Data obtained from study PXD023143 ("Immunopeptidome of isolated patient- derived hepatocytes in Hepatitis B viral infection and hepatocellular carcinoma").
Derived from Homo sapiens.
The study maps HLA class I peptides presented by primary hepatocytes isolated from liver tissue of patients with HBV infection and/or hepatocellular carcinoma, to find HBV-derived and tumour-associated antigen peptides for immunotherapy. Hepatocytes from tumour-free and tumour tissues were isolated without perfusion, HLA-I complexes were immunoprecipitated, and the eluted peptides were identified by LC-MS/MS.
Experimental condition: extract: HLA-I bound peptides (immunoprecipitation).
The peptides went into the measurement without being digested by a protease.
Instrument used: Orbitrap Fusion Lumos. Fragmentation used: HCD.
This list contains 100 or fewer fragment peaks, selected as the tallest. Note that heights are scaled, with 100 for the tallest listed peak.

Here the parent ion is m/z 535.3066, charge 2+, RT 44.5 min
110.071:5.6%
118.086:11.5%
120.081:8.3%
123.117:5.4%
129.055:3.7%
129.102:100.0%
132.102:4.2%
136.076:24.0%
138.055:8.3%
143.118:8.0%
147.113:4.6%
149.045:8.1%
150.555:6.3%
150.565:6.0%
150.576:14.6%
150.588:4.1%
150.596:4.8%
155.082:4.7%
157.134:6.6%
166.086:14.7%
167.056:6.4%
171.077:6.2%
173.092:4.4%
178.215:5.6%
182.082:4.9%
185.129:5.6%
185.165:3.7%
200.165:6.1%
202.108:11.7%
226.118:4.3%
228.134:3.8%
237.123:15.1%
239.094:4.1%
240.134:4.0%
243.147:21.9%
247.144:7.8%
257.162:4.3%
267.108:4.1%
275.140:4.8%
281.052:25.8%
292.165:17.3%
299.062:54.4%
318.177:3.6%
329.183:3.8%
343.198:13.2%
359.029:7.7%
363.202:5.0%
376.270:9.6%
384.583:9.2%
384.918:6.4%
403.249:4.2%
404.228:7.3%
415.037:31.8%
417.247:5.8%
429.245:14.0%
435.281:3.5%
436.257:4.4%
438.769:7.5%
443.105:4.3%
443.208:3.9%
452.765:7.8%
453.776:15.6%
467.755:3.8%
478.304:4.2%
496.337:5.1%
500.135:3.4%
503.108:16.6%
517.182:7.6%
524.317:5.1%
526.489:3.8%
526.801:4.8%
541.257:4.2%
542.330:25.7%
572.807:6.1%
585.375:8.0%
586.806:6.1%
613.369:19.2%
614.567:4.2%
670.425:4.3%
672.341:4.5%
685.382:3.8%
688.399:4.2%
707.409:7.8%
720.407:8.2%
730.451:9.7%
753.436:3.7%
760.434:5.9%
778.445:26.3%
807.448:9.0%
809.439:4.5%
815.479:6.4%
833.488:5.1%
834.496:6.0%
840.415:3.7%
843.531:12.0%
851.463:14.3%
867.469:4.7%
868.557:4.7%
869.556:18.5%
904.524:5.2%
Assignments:
m/z 166.086: y1 +F
m/z 237.123: y2 +A
m/z 478.304: y4 +KI
m/z 707.409: y6 +TQ
m/z 778.445: y7 +A
m/z 453.776: y8²⁺ +K
m/z 292.165: b2 +YK
m/z 363.202: b3 +A
m/z 720.407: b6 +TQK
m/z 833.488: b7 +I
m/z 417.247: b7²⁺
m/z 904.524: b8 +A
m/z 452.765: b8²⁺
m/z 760.434: y7-H2O
m/z 275.140: b2-NH3
m/z 815.479: b7-H2O
m/z 429.245: int(KATQ)
m/z 120.081: imm(F)
m/z 136.076: imm(Y)
Interpretation: YKATQKIAF 99%
Modifications: none
Chemical formula: C51H80N12O13
Calculated monoisotopic mass: 1068.5968 Da
Error: +1.7 ppm
Matched intensity: 21%
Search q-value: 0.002
Organism: Homo sapiens
Stretches of unproven order: T4-Q5